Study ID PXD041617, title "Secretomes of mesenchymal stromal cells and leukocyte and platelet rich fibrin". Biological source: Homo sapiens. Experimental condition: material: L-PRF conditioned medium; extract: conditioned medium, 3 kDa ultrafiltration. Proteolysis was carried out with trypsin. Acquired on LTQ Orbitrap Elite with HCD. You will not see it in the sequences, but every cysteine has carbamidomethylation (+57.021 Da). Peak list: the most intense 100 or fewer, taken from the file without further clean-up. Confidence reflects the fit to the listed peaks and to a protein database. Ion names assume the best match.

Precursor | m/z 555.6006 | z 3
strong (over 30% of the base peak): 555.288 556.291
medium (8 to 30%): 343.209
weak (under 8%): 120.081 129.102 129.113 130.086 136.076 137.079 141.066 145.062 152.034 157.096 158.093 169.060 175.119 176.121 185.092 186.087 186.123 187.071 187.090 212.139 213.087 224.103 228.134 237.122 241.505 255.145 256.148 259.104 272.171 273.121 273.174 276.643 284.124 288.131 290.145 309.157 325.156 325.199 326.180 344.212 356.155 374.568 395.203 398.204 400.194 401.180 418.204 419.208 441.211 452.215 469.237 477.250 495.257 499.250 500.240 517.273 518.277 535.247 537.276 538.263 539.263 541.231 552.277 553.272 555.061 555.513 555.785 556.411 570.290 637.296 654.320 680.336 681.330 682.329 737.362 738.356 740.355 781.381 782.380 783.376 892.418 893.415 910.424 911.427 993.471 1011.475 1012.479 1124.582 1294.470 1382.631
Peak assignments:
m/z 175.119: y1
m/z 290.145: y2
m/z 418.204: y3
m/z 517.273: y4
m/z 680.336: y5
m/z 781.381: y6
m/z 910.424: y7
m/z 1011.475: y8
m/z 740.355: y13++
m/z 186.087: b2
m/z 541.231: b6
m/z 654.320: b7
m/z 273.121: y2-NH3
m/z 400.194: y3-H2O
m/z 401.180: y3-NH3
m/z 892.418: y7-H2O
m/z 993.471: y8-H2O
m/z 169.060: b2-NH3
m/z 637.296: b7-NH3
m/z 737.362: b8-H2O
m/z 158.093: a2
m/z 255.145: a3
m/z 145.062: internal-SG
m/z 157.096: internal-PS-CO
m/z 185.092: internal-PS
m/z 228.134: internal-NL
m/z 259.104: internal-SGN
m/z 356.155: internal-NPSG
m/z 469.237: internal-PSGNL
m/z 570.290: internal-PSGNLT
m/z 129.113: Imm-R
m/z 136.076: Imm-Y
m/z 137.079: Imm-Y iso1
m/z 176.121: y1 iso1
m/z 187.090: b2 iso1
m/z 256.148: a3 iso1
m/z 419.208: y3 iso1
m/z 518.277: y4 iso1
m/z 782.380: y6 iso1
m/z 783.376: y6 iso2
m/z 893.415: y7-H2O iso1
m/z 911.427: y7 iso1
m/z 1012.479: y8 iso1
Suggested sequence: ANPSGNLTETYVQDR
Confidence: firm, 99%
PTMs: none; Formula: C69H109N21O27; Precursor mass error: -0.1 ppm; Explained intensity: 24%; Cleavages seen: 10 of 14; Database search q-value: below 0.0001; Protein: Filamin-A (FLNA, P21333); Position in protein: 1298-1312; Organism: Homo sapiens; Residues whose order the peaks leave open: A1-N2, P3-N6